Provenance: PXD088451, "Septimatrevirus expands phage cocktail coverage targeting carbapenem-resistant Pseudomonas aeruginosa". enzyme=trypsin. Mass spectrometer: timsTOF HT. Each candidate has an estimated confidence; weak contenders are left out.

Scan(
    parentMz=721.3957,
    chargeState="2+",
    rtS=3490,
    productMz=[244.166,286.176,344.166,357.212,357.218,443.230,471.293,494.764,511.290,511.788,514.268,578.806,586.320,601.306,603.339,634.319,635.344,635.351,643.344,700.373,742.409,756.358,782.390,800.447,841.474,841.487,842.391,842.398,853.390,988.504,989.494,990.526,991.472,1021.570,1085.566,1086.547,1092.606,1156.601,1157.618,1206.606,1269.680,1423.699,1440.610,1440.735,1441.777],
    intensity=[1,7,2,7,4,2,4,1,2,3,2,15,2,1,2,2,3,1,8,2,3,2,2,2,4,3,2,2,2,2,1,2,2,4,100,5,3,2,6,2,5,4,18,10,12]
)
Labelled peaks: y2 +PK = 244.166, y4 +NL = 471.293, y5 +D = 586.320, y6 +G = 643.344, y7 +V = 742.409, y8 +V = 841.474, y9 +M[Oxidation] = 988.504, y9 2+ = 494.764, y10 +P = 1085.566, y11 +A = 1156.601, y11 2+ = 578.806, y12 +I = 1269.680, y12 2+ = 635.344, b3 +TAI = 286.176, b4 +A = 357.212, b6 +PM[Oxidation] = 601.306, b7 +V = 700.373, y10-CH4SO = 1021.570, y11-CH4SO = 1092.606, p = 1441.777, int PM[Oxidation]V = 344.166, int PM[Oxidation]VV = 443.230
Call: TAIAPM[Oxidation]VVGDNLPK
Confidence: 99%
Alternatives: nothing close
Modifications: oxidation on M6
Chemical formula: C63H108N16O20S
Matched intensity: 71%
Measured neutral mass: 1440.777 Da
Termini: one end was not made by the enzyme
Residues whose order the peaks leave open: T1-A2, N11-L12, P13-K14